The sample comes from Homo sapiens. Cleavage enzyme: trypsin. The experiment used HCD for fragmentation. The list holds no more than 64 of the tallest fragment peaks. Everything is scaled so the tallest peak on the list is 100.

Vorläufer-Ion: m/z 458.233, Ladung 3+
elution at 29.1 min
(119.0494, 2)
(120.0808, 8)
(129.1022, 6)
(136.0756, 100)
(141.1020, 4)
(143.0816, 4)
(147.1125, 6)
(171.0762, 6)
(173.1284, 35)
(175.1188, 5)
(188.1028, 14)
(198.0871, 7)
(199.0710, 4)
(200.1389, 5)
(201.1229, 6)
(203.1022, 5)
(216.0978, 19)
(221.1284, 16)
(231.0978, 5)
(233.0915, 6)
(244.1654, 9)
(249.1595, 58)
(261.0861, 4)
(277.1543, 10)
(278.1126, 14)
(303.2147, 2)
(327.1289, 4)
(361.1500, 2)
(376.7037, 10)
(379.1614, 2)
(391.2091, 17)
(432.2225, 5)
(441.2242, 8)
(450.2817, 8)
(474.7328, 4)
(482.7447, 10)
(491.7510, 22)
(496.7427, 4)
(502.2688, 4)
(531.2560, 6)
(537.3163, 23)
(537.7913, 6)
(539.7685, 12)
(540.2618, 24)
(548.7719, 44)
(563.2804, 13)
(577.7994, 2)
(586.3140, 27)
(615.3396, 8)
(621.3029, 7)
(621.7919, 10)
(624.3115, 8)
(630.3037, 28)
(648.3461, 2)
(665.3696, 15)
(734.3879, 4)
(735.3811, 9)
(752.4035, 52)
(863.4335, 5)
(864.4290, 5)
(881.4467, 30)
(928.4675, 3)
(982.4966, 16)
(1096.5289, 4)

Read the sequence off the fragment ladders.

Precursor (3+) at m/z 458.233: neutral mass 1371.677 Da.

Here is the y series, read from the C-terminus and starting from water plus a proton (19.018):
y1 147.1125: +128.0947 = K
y2 303.2147: +156.1022 = R
y3 450.2817: +147.0670 = F
y4 537.3163: +87.0346 = S
y5 665.3696: +128.0533 = Q
y6 752.4035: +87.0339 = S
y7 881.4467: +129.0432 = E
y8 982.4966: +101.0499 = T
y9 1096.5289: +114.0323 = N
Gap from the last y ion to MH+: 276.16 = a mass that would fit L/I + Y

These steps get as far as <276.16>NTESQSFRK, leaving the gaps open.

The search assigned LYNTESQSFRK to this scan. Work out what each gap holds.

Gap 276.16 -> LY (276.147)
The peptide's calculated mass is 1371.678 Da.

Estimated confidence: 99%
Fragment assignments: 120.08 [immonium F]; 129.10 [y1-H2O]; 136.08 [immonium Y]; 147.11 [y1]; 188.10 [internal NT-CO]; 198.09 [internal NT-H2O]; 203.10 [internal TE-CO]; 216.10 [internal NT]; 231.10 [internal TE]; 249.16 [a2]; 277.15 [b2]; 278.11 [internal YN]; 303.21 [y2]; 361.15 [internal YNT-H2O]; 376.70 [y6++]; 379.16 [internal YNT]; 391.21 [internal SFR]; 432.22 [y7-H2O++]; 441.22 [y7++]; 450.28 [y3]; 482.74 [y8-H2O++]; 491.75 [y8++]; 537.32 [y4]; 539.77 [y9-H2O++]; 540.26 [y9-NH3++]; 548.77 [y9++]; 621.30 [y10-H2O++]; 621.79 [y10-NH3++]; 630.30 [y10++]; 648.35 [y5-NH3]; 665.37 [y5]; 734.39 [y6-H2O]; 735.38 [y6-NH3]; 752.40 [y6]; 863.43 [y7-H2O]; 864.43 [y7-H2O M+1]; 881.45 [y7]; 982.50 [y8]; 1096.53 [y9]